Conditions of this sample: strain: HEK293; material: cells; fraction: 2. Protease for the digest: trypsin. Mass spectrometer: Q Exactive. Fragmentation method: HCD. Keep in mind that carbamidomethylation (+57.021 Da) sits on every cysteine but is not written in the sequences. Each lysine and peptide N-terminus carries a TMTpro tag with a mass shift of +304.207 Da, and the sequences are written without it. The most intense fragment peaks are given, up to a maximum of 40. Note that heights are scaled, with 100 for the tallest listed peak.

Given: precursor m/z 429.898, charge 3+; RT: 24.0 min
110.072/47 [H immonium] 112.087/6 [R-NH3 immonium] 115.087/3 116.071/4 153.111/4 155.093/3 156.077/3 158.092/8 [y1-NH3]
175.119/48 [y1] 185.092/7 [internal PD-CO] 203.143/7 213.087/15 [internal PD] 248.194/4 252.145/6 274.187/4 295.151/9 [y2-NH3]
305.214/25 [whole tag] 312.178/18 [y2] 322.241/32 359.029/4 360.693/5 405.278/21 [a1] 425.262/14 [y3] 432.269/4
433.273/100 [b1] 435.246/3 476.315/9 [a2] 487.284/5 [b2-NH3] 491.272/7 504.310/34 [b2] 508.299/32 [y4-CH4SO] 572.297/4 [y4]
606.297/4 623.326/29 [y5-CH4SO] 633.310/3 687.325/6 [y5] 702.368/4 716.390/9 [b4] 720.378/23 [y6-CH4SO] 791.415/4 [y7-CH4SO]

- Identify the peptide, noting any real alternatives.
  QAPDM(ox)LHR (confidence 99%)

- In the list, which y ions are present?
  y1, y2, y3, y4 and y5.